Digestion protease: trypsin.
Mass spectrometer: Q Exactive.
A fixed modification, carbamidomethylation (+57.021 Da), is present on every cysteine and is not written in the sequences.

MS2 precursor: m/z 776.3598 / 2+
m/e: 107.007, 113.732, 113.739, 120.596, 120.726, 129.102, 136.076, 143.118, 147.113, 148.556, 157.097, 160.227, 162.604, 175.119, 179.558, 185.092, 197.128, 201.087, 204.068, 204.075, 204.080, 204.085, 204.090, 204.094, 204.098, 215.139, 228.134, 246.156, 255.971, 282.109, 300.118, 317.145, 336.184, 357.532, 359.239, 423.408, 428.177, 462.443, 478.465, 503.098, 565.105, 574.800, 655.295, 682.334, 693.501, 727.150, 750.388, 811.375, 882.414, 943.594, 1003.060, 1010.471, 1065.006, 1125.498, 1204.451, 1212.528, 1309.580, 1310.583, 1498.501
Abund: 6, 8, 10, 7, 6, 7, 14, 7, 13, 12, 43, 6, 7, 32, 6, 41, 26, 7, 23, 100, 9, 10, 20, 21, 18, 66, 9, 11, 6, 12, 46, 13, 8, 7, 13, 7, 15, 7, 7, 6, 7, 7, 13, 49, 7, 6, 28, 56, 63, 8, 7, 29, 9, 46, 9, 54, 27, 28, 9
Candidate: ELPSDQAEYCIAR
Conf.: confident
Modifications: only the fixed ones | Molecular formula: C65H102N18O24S | Monoisotopic mass: 1550.7035 Da | Mass error: +1.0 ppm | Share of listed intensity explained: 58% | Cleavages seen: 10 of 12 | Precursor neutral mass: 1550.705 Da
What each peak is: [(136.076, "imm(Y)"), (157.097, "PS-CO internal"), (175.119, "y1"), (185.092, "PS internal"), (201.087, "AE internal"), (215.139, "a2"), (246.156, "y2"), (282.109, "PSD-H2O internal"), (300.118, "PSD internal"), (359.239, "y3"), (428.177, "PSDQ internal"), (655.295, "y11++"), (682.334, "y5"), (811.375, "y6"), (882.414, "y7"), (1010.471, "y8"), (1125.498, "y9"), (1212.528, "y10"), (1309.580, "y11"), (1310.583, "y11 isotope")]